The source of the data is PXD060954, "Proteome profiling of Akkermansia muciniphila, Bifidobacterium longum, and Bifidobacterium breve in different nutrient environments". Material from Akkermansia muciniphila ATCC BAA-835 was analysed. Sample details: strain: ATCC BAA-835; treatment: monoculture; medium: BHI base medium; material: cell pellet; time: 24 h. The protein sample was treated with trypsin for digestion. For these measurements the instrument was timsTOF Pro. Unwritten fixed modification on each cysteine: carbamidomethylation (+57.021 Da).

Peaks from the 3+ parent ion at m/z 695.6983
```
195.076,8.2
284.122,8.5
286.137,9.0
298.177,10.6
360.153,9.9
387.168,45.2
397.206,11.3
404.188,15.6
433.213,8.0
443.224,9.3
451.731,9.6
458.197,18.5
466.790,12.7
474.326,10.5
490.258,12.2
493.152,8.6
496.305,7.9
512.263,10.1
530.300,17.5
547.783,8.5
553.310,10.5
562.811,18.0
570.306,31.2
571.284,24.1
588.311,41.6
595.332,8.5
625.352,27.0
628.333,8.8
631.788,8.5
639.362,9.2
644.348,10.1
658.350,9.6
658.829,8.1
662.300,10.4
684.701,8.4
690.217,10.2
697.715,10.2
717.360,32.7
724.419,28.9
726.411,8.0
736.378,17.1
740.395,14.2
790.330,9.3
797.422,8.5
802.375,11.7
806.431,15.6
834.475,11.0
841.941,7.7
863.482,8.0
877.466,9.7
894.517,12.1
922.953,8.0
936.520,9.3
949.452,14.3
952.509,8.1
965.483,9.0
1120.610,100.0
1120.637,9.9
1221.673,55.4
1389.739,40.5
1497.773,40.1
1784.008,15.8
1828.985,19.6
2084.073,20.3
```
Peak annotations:
  1120.610 y10+
  1221.673 y11+
  387.168 b3-NH3+
  588.311 b5+
  1497.773 y13+
  717.360 b6-H2O+
  570.306 b5-H2O+
  724.419 y6+
  625.352 y5+
  571.284 b5-NH3+
  1828.985 y16+
  458.197 b4-NH3+
  404.188 b3+
  740.395 y13-H2O++
  894.517 y8+
  397.206 PEGL internal
  512.263 y4+
  965.483 b8+
  284.122 PEG internal
  797.422 y14-NH3++
Proposed sequence: QQFALFETPEGLVLMHPK
Match probability: 0.99
Could also be: none found
Error: -1.6 ppm
Share of listed intensity explained: 53%
Source protein: DNA mismatch repair protein MutL (mutL, B2ULE2)